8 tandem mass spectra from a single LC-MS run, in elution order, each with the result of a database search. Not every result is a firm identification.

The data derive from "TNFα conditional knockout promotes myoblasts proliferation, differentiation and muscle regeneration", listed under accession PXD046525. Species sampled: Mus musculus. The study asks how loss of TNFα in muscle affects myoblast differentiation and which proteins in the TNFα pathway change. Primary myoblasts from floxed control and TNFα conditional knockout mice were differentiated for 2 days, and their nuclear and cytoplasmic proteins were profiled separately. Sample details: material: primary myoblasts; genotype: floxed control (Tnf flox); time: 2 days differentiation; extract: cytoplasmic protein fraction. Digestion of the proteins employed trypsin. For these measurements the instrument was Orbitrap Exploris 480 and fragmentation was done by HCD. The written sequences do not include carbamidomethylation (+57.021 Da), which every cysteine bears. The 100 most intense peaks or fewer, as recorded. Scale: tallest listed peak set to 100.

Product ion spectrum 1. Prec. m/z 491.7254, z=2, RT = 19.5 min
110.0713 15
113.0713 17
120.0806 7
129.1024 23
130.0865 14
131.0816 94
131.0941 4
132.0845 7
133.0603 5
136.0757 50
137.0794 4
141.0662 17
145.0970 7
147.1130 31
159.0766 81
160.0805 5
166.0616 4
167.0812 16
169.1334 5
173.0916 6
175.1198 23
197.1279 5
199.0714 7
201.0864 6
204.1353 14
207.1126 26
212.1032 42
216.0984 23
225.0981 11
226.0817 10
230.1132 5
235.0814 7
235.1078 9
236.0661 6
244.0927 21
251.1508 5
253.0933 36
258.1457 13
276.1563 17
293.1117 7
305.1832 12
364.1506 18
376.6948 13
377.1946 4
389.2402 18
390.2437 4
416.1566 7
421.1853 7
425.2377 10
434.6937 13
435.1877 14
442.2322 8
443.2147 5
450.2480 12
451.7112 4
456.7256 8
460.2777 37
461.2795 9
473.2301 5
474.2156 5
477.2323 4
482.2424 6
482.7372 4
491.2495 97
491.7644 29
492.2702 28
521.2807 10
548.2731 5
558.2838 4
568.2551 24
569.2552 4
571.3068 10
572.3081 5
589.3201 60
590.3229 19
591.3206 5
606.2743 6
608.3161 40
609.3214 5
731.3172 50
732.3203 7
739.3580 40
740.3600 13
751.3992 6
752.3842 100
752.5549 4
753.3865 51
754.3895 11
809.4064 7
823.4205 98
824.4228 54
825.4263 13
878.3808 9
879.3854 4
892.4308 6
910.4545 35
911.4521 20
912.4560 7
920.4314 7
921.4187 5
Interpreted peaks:
y6	739.3580
y5	608.3161
y1	175.1198
a2	216.0984
b2	244.0927
y6 iso1	740.3600
y3	450.2480
y4	521.2807
b2-H2O	226.0817
imm(F)	120.0806
y5 iso1	609.3214
Peptide: NEMSAFQR
Match confidence: fairly high
Modifications: none | Calculated mass: 981.4338 Da | Precursor error: +2.5 ppm | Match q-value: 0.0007

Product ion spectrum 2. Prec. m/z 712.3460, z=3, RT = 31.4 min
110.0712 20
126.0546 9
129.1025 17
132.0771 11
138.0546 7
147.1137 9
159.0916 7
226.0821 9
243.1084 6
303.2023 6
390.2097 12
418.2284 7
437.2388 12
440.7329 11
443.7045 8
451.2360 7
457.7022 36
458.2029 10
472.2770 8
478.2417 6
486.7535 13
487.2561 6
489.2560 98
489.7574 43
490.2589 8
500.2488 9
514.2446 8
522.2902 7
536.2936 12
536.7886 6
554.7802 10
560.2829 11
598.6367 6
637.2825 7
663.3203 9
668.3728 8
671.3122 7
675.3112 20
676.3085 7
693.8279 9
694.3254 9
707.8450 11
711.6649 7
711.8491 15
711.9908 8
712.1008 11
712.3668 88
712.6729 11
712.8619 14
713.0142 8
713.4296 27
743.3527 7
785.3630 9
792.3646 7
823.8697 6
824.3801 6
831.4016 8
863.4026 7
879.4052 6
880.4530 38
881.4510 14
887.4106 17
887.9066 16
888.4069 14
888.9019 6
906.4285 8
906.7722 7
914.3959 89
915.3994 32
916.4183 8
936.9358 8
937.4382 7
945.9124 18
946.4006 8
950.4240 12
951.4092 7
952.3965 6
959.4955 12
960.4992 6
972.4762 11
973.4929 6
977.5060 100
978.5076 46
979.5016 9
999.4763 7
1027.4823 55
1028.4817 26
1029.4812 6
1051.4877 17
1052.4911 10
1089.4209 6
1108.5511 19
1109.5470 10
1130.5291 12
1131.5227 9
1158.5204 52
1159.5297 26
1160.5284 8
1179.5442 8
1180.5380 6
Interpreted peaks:
y9	977.5060
y9++	489.2560
b8	914.3959
b9	1027.4823
b10	1158.5204
y9 iso1	978.5076
y9++ iso1	489.7574
y8	880.4530
b8++	457.7022
b8 iso1	915.3994
b10 iso1	1159.5297
b9 iso1	1028.4817
internal-PPDHLN[+0.9840]	675.3112
imm(H)	110.0712
y10	1108.5511
y1-H2O	129.1025
y8 iso1	881.4510
y9-H2O	959.4955
a10	1130.5291
internal-PPDHL	560.2829
y8++	440.7329
b8++ iso1	458.2029
y10 iso1	1109.5470
y10++	554.7802
y1	147.1137
a10 iso1	1131.5227
y6	668.3728
b10 iso2	1160.5284
b9++	514.2446
y9++ iso2	490.2589
y4	418.2284
b6	671.3122
internal-PPDHLN[+0.9840] iso1	676.3085
y3	303.2023
y9-H2O iso1	960.4992
b9 iso2	1029.4812
Peptide: AANREENEIMPPDHLN[+0.9840]GVK
Match confidence: fairly high
Modifications: deamidation on N16 | Calculated mass: 2134.0113 Da | Precursor error: +2.3 ppm | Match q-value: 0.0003

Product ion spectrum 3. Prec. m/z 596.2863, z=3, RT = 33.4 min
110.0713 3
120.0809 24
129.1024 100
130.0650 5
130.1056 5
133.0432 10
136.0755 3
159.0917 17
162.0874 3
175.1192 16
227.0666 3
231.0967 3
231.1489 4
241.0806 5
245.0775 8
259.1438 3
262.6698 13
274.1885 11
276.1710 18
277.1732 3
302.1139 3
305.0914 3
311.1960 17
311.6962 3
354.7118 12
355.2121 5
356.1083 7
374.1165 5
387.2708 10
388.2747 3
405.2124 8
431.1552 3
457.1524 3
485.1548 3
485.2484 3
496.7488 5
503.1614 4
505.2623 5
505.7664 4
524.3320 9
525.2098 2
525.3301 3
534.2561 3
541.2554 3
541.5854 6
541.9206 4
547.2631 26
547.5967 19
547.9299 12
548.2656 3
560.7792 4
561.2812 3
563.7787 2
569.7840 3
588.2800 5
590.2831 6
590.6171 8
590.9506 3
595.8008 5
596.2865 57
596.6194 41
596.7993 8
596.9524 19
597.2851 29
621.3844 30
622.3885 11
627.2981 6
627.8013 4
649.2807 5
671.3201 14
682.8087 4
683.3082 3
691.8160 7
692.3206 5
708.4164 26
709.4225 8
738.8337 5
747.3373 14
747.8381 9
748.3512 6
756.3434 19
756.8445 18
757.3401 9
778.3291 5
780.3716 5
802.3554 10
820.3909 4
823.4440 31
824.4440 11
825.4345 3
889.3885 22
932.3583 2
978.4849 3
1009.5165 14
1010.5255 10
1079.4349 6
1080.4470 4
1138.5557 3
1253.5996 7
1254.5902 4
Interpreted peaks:
prec+++	596.2865
prec+++ iso1	596.6194
y7	823.4440
y5	621.3844
prec+++ iso3	597.2851
y13+++	547.2631
y6	708.4164
imm(F)	120.0809
y13+++ iso1	547.5967
y12++	756.3434
prec+++ iso2	596.9524
y12++ iso1	756.8445
b2	276.1710
y5++	311.1960
imm(W)	159.0917
y1	175.1192
y8	1009.5165
y12-H2O++	747.3373
y4++	262.6698
y6++	354.7118
y13+++ iso2	547.9299
y7 iso1	824.4440
y5 iso1	622.3885
y2	274.1885
y3	387.2708
y8 iso1	1010.5255
y12++ iso2	757.3401
y4	524.3320
y12-H2O++ iso1	747.8381
internal-ED	245.0775
b3	405.2124
y6 iso1	709.4225
prec-NH3+++	590.6171
y11++	691.8160
y10	1253.5996
prec-H2O+++	590.2831
y10++	627.2981
b8	1079.4349
y8++	505.2623
b5	649.2807
y11++ iso1	692.3206
b6	778.3291
y8-NH3++	496.7488
y6++ iso1	355.2121
b8 iso1	1080.4470
y13++	820.3909
internal-EEDE	503.1614
y9-H2O++	560.7792
y11-H2O++	682.8087
y8++ iso1	505.7664
y10++ iso1	627.8013
y5++ iso1	311.6962
y9	1138.5557
y9++	569.7840
imm(H)	110.0713
y3 iso1	388.2747
y9-H2O++ iso1	561.2812
y11-H2O++ iso1	683.3082
y4 iso1	525.3301
internal-DEW	431.1552
b2-NH3	259.1438
prec-NH3+++ iso1	590.9506
internal-ED-H2O	227.0666
b4	534.2561
internal-WD	302.1139
b2 iso1	277.1732
y13+++ iso3	548.2656
Peptide: FKEEDEWDSPHIVR
Match confidence: high
Modifications: none | Calculated mass: 1785.8322 Da | Precursor error: +2.7 ppm | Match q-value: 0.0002

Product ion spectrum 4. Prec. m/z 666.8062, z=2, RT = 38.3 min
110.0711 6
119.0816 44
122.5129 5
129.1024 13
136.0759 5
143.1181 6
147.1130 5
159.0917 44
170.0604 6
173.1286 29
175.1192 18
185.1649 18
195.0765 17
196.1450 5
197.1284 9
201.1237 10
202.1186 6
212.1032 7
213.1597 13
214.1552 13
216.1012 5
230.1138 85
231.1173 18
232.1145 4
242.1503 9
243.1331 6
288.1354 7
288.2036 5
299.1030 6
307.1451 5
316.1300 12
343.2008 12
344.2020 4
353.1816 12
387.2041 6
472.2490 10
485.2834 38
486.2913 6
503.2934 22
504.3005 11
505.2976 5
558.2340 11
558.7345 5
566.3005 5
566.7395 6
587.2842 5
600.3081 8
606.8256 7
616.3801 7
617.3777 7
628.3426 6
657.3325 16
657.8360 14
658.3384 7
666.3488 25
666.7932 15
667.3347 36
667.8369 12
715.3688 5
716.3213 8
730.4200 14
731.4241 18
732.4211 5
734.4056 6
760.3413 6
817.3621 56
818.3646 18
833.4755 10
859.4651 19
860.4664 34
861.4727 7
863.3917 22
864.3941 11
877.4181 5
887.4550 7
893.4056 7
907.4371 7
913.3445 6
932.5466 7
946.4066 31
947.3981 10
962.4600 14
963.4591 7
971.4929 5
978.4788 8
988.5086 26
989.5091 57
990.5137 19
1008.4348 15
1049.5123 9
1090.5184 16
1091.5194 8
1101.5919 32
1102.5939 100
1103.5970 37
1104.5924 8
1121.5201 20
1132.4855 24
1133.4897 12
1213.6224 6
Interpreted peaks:
y7	817.3621
imm(W)	159.0917
y4	485.2834
y8	946.4066
a2	173.1286
y9	1132.4855
y1	175.1192
y7 iso1	818.3646
y9 iso1	1133.4897
y9-NH3++	558.2340
b2	201.1237
y5	600.3081
y6	760.3413
y4 iso1	486.2913
b3	387.2041
y9-NH3++ iso1	558.7345
Peptide: SIWEGCDPVNR
Match confidence: high
Modifications: only the fixed ones | Calculated mass: 1331.5928 Da | Precursor error: +3.8 ppm | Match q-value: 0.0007

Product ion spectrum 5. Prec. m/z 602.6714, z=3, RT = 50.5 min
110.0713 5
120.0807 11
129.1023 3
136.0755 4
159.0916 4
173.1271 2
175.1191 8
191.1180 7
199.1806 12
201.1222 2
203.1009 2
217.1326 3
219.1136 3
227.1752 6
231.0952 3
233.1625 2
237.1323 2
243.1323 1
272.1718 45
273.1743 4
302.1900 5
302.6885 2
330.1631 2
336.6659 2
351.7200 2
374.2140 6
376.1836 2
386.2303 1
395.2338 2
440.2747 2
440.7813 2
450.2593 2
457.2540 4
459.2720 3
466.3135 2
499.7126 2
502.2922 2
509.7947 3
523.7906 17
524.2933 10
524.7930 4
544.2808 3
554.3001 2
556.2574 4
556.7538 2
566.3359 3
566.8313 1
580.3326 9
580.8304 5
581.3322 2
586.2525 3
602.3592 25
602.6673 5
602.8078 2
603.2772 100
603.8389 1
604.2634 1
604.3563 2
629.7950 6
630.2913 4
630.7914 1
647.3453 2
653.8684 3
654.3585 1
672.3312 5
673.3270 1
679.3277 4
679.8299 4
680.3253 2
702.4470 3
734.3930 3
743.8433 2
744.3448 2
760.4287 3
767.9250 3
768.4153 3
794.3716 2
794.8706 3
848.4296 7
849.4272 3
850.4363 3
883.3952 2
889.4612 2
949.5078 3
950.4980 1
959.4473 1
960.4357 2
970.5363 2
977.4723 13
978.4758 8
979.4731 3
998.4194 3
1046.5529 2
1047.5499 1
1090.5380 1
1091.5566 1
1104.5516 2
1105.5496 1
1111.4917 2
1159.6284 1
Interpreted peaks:
y2	272.1718
b9++	523.7906
imm(F)	120.0807
b9++ iso1	524.2933
b10++	580.3326
y1	175.1191
b10++ iso1	580.8304
imm(H)	110.0713
b5++	302.1900
y2 iso1	273.1743
b9++ iso2	524.7930
b8++	459.2720
b6	702.4470
y13-NH3++	768.4153
b13++	767.9250
y9-NH3++	544.2808
y6	760.4287
b11++	653.8684
b4	466.3135
y9	1104.5516
b6++	351.7200
b8-H2O++	450.2593
y5	647.3453
y7	889.4612
internal-FID	376.1836
b7++	395.2338
b5++ iso1	302.6885
b10++ iso2	581.3322
b2-NH3	237.1323
b7-H2O++	386.2303
y9 iso1	1105.5496
internal-EI	243.1323
Peptide: RPVLHVSQEIFIDPR
Match confidence: high
Modifications: none | Calculated mass: 1804.9948 Da | Precursor error: -1.3 ppm | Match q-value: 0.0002

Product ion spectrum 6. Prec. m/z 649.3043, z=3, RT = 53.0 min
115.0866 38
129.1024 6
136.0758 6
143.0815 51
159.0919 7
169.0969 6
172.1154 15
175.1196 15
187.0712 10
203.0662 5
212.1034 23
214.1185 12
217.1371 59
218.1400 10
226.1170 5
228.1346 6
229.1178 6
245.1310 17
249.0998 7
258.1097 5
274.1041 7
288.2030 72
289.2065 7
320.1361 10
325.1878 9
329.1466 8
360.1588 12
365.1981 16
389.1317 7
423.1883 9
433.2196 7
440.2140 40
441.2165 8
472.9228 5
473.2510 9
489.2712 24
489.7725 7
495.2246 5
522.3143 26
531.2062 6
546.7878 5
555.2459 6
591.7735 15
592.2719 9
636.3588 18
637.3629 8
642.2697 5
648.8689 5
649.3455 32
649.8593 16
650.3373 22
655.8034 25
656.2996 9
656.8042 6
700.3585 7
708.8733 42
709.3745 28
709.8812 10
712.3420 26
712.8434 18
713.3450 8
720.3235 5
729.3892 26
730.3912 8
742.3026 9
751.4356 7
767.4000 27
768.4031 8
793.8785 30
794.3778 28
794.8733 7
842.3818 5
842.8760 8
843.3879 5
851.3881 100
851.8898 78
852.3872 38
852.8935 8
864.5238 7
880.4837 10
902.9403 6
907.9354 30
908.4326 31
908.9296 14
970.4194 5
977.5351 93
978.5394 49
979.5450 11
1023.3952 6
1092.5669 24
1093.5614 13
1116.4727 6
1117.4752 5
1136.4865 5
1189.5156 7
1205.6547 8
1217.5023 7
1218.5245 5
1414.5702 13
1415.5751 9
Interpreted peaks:
y15++	851.3881
y15++ iso1	851.8898
y2	288.2030
a2	217.1371
y15++ iso2	852.3872
y16++ iso1	908.4326
y14++	793.8785
y16++	907.9354
y14++ iso1	794.3778
y6	729.3892
y13++	712.3420
y12++	655.8034
y13++ iso1	712.8434
b2	245.1310
y6++	365.1981
y1	175.1196
y11++	591.7735
y16++ iso2	908.9296
b3	360.1588
a2 iso1	218.1400
y12++ iso1	656.2996
y11++ iso1	592.2719
y15++ iso3	852.8935
y15-NH3++	842.8760
y13++ iso2	713.3450
y6 iso1	730.3912
y2 iso1	289.2065
a11	1189.5156
b11	1217.5023
y14++ iso2	794.8733
y12++ iso2	656.8042
b10	1116.4727
imm(Y)	136.0758
y15-H2O++	842.3818
b10 iso1	1117.4752
Peptide: MLDYLQGSGETPQTDIR with a sodium ion in place of a proton (+21.982 Da); the site is not settled
Match confidence: fairly high

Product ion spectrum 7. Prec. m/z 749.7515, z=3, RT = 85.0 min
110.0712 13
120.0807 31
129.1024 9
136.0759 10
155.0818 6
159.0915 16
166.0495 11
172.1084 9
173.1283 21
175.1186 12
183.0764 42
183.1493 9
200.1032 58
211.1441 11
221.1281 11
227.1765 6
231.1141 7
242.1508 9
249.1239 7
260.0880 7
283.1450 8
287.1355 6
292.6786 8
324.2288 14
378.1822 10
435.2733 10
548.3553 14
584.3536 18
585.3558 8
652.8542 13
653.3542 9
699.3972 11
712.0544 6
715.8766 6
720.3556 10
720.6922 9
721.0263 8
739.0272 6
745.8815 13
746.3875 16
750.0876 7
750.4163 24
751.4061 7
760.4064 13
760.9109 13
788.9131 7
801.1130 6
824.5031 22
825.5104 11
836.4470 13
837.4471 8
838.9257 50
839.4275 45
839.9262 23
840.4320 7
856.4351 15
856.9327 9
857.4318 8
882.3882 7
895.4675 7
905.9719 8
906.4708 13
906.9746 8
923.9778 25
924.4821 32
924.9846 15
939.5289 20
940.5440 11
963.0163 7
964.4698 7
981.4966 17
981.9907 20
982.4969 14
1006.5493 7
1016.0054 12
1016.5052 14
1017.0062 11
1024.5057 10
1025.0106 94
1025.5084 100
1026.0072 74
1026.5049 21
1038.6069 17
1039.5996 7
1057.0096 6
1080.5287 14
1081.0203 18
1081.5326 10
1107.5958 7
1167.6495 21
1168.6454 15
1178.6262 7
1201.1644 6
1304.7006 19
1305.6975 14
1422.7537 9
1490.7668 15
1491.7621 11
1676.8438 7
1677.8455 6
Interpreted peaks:
y16++	856.4351
b3	324.2288
y17++ iso1	906.4708
imm(H)	110.0712
y1	175.1186
b2	211.1441
y16++ iso1	856.9327
a2	183.1493
y17++	905.9719
y17++ iso2	906.9746
y16++ iso2	857.4318
y9-H2O	1006.5493
y2-NH3	287.1355
y20+++	712.0544
Peptide: LPLLVSLDLSGN[+0.9840]SLHGNLVER
Match confidence: medium

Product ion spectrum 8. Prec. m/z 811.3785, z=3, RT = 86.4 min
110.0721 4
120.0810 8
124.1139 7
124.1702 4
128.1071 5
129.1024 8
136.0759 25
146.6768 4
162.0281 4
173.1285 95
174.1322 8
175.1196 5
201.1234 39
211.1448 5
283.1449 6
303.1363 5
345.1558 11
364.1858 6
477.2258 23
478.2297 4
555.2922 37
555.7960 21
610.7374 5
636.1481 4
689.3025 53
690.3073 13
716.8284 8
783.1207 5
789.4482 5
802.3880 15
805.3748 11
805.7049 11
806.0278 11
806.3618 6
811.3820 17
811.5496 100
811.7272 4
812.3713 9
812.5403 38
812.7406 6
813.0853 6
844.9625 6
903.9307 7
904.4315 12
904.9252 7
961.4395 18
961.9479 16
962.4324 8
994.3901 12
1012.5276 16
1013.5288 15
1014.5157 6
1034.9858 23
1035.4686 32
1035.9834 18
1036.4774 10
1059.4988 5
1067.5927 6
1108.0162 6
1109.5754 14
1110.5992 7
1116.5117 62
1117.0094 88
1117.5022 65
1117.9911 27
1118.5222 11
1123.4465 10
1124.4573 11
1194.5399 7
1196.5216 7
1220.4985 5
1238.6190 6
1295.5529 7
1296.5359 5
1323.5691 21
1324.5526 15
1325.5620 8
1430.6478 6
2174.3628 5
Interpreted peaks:
a2	173.1285
y19++ iso1	1117.0094
y19++ iso2	1117.5022
y19++	1116.5117
y6	689.3025
b2	201.1234
y10++	555.2922
imm(Y)	136.0759
y18++	1034.9858
y4	477.2258
y10++ iso1	555.7960
y17++	961.4395
prec+++	811.3820
y17++ iso1	961.9479
y9	1012.5276
y9 iso1	1013.5288
y7	802.3880
y10	1109.5754
y6 iso1	690.3073
y16++ iso1	904.4315
prec-H2O+++ iso1	805.7049
y6++	345.1558
prec-H2O+++	805.3748
a2 iso1	174.1322
imm(F)	120.0810
y13++	716.8284
y16++	903.9307
y16++ iso2	904.9252
b3	364.1858
y11	1238.6190
internal-PI	211.1448
y1	175.1196
y4 iso1	478.2297
Peptide: TVYFDFQVGDEPPILPDMGNR, carrying a sodium ion in place of a proton (+21.982 Da) at an undetermined site
Match confidence: fairly high